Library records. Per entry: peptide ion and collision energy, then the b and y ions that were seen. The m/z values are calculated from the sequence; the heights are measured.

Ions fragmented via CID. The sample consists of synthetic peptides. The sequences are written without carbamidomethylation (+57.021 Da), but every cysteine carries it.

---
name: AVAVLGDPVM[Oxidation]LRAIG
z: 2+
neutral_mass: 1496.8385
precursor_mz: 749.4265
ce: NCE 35
moz: [242.150,260.160,341.218,388.228,416.262,436.755,454.302,494.268,511.324,529.346,579.321,619.850,626.351,628.855,655.368,664.374,676.381,711.911,775.449,822.472,872.502,969.507,987.529,1044.551,1082.591,1157.635,1238.693,1256.703,1309.730,1327.740]
I: [4.7,0.6,11.1,0.2,6.5,1.0,19.0,0.5,6.5,6.3,5.6,8.3,23.1,13.0,42.6,7.1,11.3,100.0,0.9,5.2,32.4,12.9,15.9,56.3,10.2,19.8,3.0,1.8,2.0,0.4]
ann: ["b3","y3","b4","y7(2+)","y4","y8(2+)","b5","y9(2+)","b6","y5","y11(2+)","b12(2+)","b7","y12(2+)","b13(2+)","y13(2+)","y6","b14(2+)","y7","b9","y8","b10","y9","y10","b11","y11","b12","y12","b13","y13"]

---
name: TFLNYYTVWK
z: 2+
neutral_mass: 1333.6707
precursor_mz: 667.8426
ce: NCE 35
moz: [249.123,333.192,362.207,430.221,432.261,476.250,487.243,533.308,543.785,617.319,639.314,696.372,802.377,859.435,903.425,973.478,1002.493,1086.562,1188.572,1233.630]
I: [36.1,17.3,12.1,0.3,8.6,8.4,0.2,24.8,16.6,7.6,14.7,44.1,6.3,31.7,2.3,64.0,4.8,100.0,5.4,0.7]
ann: ["b2","y2","b3","y6(2+)","y3","b4","y7(2+)","y4","y8(2+)","y9(2+)","b5","y5","b6","y6","b7","y7","b8","y8","b9","y9"]

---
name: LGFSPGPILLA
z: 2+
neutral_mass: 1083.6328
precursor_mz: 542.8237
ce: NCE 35
moz: [171.113,203.139,316.223,318.181,405.213,429.307,502.266,526.360,559.287,583.381,656.340,680.434,767.466,769.424,882.508,914.535,971.556,995.592]
I: [1.0,11.7,9.8,6.4,55.5,14.2,8.0,26.9,3.4,5.4,10.3,100.0,4.8,20.9,26.5,0.4,2.3,12.4]
ann: ["b2","y2","y3","b3","b4","y4","b5","y5","b6","y6","b7","y7","y8","b8","b9","y9","y10","b10"]

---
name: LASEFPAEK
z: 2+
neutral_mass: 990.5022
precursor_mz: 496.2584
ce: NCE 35
moz: [147.113,185.128,272.160,276.155,296.160,347.193,360.682,401.203,404.198,439.716,444.245,548.271,591.314,645.324,716.361,720.356,807.388,845.404,878.425]
I: [0.8,20.5,3.9,0.6,0.1,0.8,0.1,6.6,11.0,1.4,11.8,5.1,23.1,0.5,0.7,7.9,100.0,3.3,6.9]
ann: ["y1","b2","b3","y2","y5(2+)","y3","y6(2+)","b4","y7(2+)","y8(2+)","y4","b5","y5","b6","b7","y6","y7","b8","y8"]

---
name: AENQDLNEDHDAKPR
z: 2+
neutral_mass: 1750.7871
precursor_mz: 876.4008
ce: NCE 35
moz: [272.172,400.267,471.304,541.255,586.331,597.797,655.310,719.339,723.390,776.361,789.345,838.417,840.882,914.385,967.459,1029.412,1081.502,1166.471,1281.498,1352.535,1480.630]
I: [10.3,9.8,79.4,12.4,5.3,19.6,11.3,10.2,100.0,92.3,15.6,10.8,24.0,20.5,19.9,50.1,7.3,21.4,43.6,24.6,48.6]
ann: ["y2","y3","y4","y9(2+)","y5","y10(2+)","y11(2+)","y12(2+)","y6","y13(2+)","b14(2+)","y7","y14(2+)","b8","y8","b9","y9","b10","b11","b12","b13"]

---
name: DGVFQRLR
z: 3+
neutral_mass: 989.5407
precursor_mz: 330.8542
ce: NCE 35
moz: [144.605,173.056,175.119,272.124,286.685,288.203,352.180,360.219,408.722,409.753,419.193,438.264,444.304,547.251,572.363,703.352]
I: [0.1,2.9,1.6,2.3,10.6,1.6,0.9,100.0,0.2,18.9,0.3,25.8,0.1,0.2,0.1,0.1]
ann: ["y2(2+)","b2","y1","b3","y4(2+)","y2","b6(2+)","y5(2+)","b7(2+)","y6(2+)","b4","y7(2+)","y3","b5","y4","b6"]

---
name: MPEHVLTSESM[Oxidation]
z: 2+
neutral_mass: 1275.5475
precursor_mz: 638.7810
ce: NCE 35
moz: [229.101,253.085,354.181,358.143,382.128,404.705,448.221,460.213,469.160,495.202,512.742,524.734,556.258,570.208,573.261,594.270,683.292,707.354,782.360,808.402,895.434,919.419,1024.477,1048.462,1111.509,1145.514]
I: [0.5,58.1,0.1,3.5,9.4,0.3,0.4,0.2,48.4,8.4,4.5,0.7,8.4,67.9,17.6,36.4,28.6,100.0,6.5,70.3,25.8,3.5,75.8,1.7,45.9,5.1]
ann: ["b2","y2","b6(2+)","b3","y3","b7(2+)","b8(2+)","y8(2+)","y4","b4","b9(2+)","y9(2+)","b10(2+)","y5","y10(2+)","b5","y6","b6","y7","b7","b8","y8","b9","y9","b10","y10"]

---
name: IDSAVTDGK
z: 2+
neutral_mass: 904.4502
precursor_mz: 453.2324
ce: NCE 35
moz: [147.113,204.134,229.118,295.661,316.150,319.161,387.187,396.690,420.209,486.256,519.277,587.304,590.314,677.346,702.330,759.352,792.373]
I: [1.4,35.4,14.5,0.2,12.8,4.7,6.9,9.7,46.9,8.1,49.0,3.7,36.1,28.0,54.7,1.8,100.0]
ann: ["y1","y2","b2","y6(2+)","b3","y3","b4","y8(2+)","y4","b5","y5","b6","y6","y7","b7","b8","y8"]

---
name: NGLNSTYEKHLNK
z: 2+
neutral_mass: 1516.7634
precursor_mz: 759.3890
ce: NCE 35
moz: [261.156,285.156,374.240,399.199,466.253,486.231,504.243,511.299,516.777,560.293,572.773,587.278,617.315,629.315,639.394,673.857,686.336,702.367,750.342,768.436,879.384,931.500,1007.479,1032.547,1119.579,1144.538,1233.622,1257.622,1346.706,1371.665]
I: [3.3,7.3,5.1,2.2,1.8,2.1,2.7,10.7,2.5,1.8,2.5,2.3,7.8,5.4,6.1,5.7,28.2,11.8,100.0,2.6,3.9,7.4,5.9,5.7,7.8,1.4,8.0,9.3,0.6,1.2]
ann: ["y2","b3","y3","b4","y7(2+)","b5","b9(2+)","y4","y8(2+)","y9(2+)","b10(2+)","b6","y10(2+)","b11(2+)","y5","y11(2+)","b12(2+)","y12(2+)","b7","y6","b8","y7","b9","y8","y9","b10","y10","b11","y11","b12"]

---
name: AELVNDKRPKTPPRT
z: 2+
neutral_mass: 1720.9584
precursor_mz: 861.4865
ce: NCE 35
moz: [276.167,314.171,373.219,413.239,470.272,476.788,527.282,540.835,571.320,576.330,598.349,642.309,655.370,699.415,704.905,723.907,761.447,770.404,796.468,801.957,926.505,952.569,1023.558,1080.664,1151.653,1195.691,1252.701,1309.734,1349.754,1446.806,1521.886]
I: [0.1,1.5,0.3,0.7,6.7,1.5,0.9,100.0,2.4,0.3,1.2,3.3,1.0,0.8,0.6,1.8,40.3,1.5,26.1,33.1,9.4,1.2,0.3,8.1,3.2,0.3,2.0,0.1,0.4,0.8,0.1]
ann: ["y2","b3","y3","b4","y4","y8(2+)","b5","y9(2+)","y5","b10(2+)","y10(2+)","b6","y11(2+)","y6","y12(2+)","b13(2+)","y13(2+)","b7","y7","b14(2+)","b8","y8","b9","y9","b10","y10","b11","y11","b12","b13","y13"]

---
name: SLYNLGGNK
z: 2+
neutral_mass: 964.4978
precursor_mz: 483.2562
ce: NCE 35
moz: [147.113,188.103,201.123,261.156,318.177,364.187,375.199,383.198,439.740,478.230,488.283,591.314,602.326,648.335,705.357,765.389,819.400,878.473]
I: [0.5,0.1,21.2,1.2,3.2,6.8,16.6,22.2,2.6,0.1,2.8,9.4,20.6,1.5,0.5,100.0,1.4,0.3]
ann: ["y1","y4(2+)","b2","y2","y3","b3","y4","y7(2+)","y8(2+)","b4","y5","b5","y6","b6","b7","y7","b8","y8"]

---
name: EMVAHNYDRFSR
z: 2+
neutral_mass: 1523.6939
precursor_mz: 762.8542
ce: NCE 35
moz: [261.090,262.151,360.159,409.219,422.209,423.184,431.196,479.230,547.760,558.748,565.320,568.255,583.279,632.813,675.798,680.347,682.298,698.333,843.411,845.361,957.454,960.388,1094.513,1116.489,1165.550,1263.557,1264.618,1350.590]
I: [3.7,5.1,4.7,36.8,1.2,1.0,2.5,1.8,23.3,4.0,100.0,15.7,21.7,12.5,9.5,4.8,13.5,98.4,4.3,7.4,5.1,93.8,2.2,9.0,2.0,2.7,1.7,15.3]
ann: ["b2","y2","b3","y3","y6(2+)","b7(2+)","b4","y7(2+)","y8(2+)","b9(2+)","y4","b5","y9(2+)","y10(2+)","b11(2+)","y5","b6","y11(2+)","y6","b7","y7","b8","y8","b9","y9","b10","y10","b11"]